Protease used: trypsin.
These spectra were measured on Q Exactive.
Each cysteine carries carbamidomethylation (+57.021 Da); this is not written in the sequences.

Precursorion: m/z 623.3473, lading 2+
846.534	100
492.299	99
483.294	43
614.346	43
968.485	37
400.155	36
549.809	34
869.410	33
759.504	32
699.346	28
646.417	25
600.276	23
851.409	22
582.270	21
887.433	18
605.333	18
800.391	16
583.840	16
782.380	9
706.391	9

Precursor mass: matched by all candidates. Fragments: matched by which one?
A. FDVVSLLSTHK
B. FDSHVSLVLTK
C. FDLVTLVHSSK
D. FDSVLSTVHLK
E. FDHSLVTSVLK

Option: E; peptide: FDHSLVTSVLK.

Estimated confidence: confident
Annotated peaks: 646.42 = y6, 759.50 = y7, 846.53 = y8, 492.30 = y9++, 549.81 = y10++, 400.16 = b3, 600.28 = b5, 699.35 = b6, 800.39 = b7, 887.43 = b8, 483.29 = y9-H2O++, 582.27 = b5-H2O, 782.38 = b7-H2O, 869.41 = b8-H2O, 968.49 = b9-H2O, 614.35 = precursor-H2O++